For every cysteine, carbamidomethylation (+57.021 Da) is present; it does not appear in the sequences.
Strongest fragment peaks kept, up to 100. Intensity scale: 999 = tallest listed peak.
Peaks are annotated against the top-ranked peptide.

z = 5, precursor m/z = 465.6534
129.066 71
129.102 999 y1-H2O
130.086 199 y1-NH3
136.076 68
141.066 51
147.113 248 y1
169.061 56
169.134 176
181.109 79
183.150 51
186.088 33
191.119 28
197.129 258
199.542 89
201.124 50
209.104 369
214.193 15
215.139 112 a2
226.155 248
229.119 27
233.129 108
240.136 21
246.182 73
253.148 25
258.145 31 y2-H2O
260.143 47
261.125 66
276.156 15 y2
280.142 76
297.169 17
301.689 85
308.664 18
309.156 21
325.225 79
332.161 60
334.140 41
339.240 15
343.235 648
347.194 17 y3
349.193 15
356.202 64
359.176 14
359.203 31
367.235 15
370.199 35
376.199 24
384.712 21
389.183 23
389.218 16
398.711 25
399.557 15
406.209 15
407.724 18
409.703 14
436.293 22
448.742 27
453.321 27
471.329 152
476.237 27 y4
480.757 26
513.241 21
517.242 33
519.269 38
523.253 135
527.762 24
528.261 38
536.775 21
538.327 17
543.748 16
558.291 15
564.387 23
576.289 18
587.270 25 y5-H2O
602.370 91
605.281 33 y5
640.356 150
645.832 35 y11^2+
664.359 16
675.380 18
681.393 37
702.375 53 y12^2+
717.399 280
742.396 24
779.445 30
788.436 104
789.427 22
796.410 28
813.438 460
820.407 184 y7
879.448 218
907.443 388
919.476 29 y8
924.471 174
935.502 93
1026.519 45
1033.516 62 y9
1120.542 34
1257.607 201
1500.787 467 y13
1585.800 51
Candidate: ELVEGAPKPLKENVSKEEAEK [near certain]
Mods: none
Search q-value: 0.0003
Measured neutral mass: 2323.231 Da
Residues whose order the peaks leave open: E1-K8, K11-E12, S15-K16

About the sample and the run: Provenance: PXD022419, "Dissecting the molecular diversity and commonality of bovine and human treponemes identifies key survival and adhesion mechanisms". Conditions of this sample: organism: Treponema phagedenis; material: cell pellet. Peptides were generated by digestion with trypsin. Acquisition was done on Q Exactive.